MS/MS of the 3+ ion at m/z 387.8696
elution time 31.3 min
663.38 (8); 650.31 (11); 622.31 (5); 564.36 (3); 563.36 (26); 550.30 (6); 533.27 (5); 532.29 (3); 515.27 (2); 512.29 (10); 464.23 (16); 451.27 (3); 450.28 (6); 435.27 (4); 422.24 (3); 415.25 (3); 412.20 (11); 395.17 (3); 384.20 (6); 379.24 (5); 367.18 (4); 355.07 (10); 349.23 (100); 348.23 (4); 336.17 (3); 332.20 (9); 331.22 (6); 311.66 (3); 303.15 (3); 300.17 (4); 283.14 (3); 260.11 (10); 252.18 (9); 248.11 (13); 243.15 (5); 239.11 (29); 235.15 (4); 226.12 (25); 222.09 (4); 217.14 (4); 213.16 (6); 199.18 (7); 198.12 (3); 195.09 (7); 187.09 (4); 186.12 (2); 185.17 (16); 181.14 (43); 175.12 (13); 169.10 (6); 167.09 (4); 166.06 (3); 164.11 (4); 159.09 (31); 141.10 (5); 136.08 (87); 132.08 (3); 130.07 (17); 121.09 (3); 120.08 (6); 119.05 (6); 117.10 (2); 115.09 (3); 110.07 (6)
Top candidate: THPQWYPAR[+6.0201]
Posterior probability: 99%
Calculated mass: 1160.5823 Da
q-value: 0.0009
From protein: Very-long-chain enoyl-CoA reductase (TECR, Q9NZ01)
Position in protein: 39-47
Organism: Homo sapiens
Order not shown by the fragments: T1-H2
Fragment matches: imm. H (110.07) | imm. Y (136.08) | internal PA-CO (141.10) | imm. W (159.09) | y1-NH3 (164.11) | internal PA (169.10) | y3++ (175.12) | y1 (181.14) | internal PQ-CO (198.12) | internal PQ (226.12) | y2-NH3 (235.15) | b2 (239.11) | y2 (252.18) | y3-H2O (331.22) | y3-NH3 (332.20) | b3 (336.17) | y3 (349.23) | internal PQW (412.20) | b4 (464.23) | y4 (512.29) | a5 (622.31) | b5 (650.31)

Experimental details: In terms of species, the sample is from Homo sapiens. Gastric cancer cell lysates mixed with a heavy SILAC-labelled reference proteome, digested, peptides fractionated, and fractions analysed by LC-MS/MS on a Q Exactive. Recorded for this sample: strain: SNU-16; material: cells; health: stomach cancer; fraction: fraction 6. Proteins were subjected to digestion with trypsin. Peptides were fragmented with HCD and the spectra were recorded on Q Exactive.